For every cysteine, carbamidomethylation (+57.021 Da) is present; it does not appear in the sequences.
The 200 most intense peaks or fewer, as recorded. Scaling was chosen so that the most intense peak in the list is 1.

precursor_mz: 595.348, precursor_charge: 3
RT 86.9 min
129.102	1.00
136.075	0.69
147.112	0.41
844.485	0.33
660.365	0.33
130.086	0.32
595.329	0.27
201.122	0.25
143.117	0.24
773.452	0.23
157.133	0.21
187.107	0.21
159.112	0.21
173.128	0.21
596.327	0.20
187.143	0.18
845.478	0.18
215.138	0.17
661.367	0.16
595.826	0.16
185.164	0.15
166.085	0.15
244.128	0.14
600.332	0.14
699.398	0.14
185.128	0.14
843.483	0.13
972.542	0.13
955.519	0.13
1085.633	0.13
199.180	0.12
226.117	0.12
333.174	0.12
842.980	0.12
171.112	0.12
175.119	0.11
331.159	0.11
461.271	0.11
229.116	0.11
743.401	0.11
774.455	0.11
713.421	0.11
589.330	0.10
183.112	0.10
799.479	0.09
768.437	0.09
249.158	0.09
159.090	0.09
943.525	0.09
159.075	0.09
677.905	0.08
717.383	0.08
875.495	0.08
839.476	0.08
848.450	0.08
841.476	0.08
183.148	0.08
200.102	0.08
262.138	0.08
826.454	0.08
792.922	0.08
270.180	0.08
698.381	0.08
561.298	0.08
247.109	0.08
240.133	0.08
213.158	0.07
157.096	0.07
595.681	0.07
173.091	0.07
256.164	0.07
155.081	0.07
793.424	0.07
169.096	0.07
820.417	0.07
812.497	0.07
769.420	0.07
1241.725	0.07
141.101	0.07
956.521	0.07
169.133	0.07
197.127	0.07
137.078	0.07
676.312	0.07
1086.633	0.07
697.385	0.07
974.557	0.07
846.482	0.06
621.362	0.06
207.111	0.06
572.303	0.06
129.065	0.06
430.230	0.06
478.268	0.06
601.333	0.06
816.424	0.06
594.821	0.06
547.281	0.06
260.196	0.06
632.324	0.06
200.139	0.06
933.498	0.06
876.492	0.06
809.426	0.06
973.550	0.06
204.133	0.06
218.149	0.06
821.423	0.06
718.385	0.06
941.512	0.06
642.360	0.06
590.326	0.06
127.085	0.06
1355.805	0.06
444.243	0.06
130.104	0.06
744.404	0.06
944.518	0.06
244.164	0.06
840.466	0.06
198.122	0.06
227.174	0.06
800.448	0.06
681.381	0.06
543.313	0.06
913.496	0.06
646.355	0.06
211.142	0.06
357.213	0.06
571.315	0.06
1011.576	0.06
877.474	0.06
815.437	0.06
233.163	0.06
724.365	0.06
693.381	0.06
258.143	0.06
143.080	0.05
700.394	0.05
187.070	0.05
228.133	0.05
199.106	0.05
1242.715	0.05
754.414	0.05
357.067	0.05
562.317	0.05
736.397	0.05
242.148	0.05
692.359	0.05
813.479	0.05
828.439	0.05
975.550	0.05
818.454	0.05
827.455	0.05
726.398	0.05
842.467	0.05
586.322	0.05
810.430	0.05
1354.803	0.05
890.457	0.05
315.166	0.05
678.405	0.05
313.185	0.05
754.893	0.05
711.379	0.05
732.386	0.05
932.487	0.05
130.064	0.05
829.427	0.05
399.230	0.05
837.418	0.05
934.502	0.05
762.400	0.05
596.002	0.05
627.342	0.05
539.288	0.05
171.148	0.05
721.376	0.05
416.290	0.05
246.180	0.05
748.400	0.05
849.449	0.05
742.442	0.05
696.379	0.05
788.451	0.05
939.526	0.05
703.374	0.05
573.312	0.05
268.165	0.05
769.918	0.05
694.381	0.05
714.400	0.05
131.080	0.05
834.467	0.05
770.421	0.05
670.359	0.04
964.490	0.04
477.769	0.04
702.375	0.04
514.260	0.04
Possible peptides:
* VSDKLGVIQALAQKADK: confident
Mods: none
Formula: C78H138N22O25
Theoretical neutral mass: 1783.0203 Da
Share of listed intensity explained: 37%
Bonds covered: 15 of 16
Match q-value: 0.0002
Order taken from the database: D3-K4
Fragment annotation: {"129.102": "y1-H2O", "130.086": "y1-NH3", "130.104": "y1-H2O M+1", "147.112": "y1", "159.112": "a2", "169.096": "b2-H2O", "187.107": "b2", "244.128": "y2-H2O", "256.164": "internal-ALA", "262.138": "y2", "270.180": "internal-LGV", "313.185": "internal-IQA", "315.166": "y3-H2O", "331.159": "internal-SDK", "333.174": "y3", "357.213": "internal-DKL", "430.230": "b4", "444.243": "y4-NH3", "461.271": "y4", "477.769": "y9-H2O²⁺", "478.268": "y9-NH3²⁺", "543.313": "b5", "571.315": "y5-H2O", "572.303": "y5-NH3", "589.330": "y5", "600.332": "b6", "601.333": "b6 M+1", "621.362": "y12²⁺", "642.360": "y6-H2O", "660.365": "y6", "661.367": "y6 M+1", "677.905": "y13²⁺", "678.405": "y13²⁺ M+1", "681.381": "b7-H2O", "699.398": "b7", "773.452": "y7", "774.455": "y7 M+1", "799.479": "y15²⁺", "812.497": "b8", "834.467": "y16-NH3²⁺", "842.980": "y16²⁺", "843.483": "y16²⁺ M+1", "844.485": "y8", "955.519": "y9-NH3", "956.521": "y9-NH3 M+1", "972.542": "y9", "973.550": "y9 M+1", "974.557": "y9 M+2", "1011.576": "b10", "1085.633": "y10", "1086.633": "y10 M+1", "1241.725": "y12", "1354.803": "y13", "1355.805": "y13 M+1"}

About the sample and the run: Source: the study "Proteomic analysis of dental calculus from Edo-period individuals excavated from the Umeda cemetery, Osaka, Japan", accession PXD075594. Conditions of this sample: organism: Homo sapiens; material: dental calculus (archaeological). The digest was prepared with trypsin. Fragmentation: HCD; instrument: Q Exactive Plus.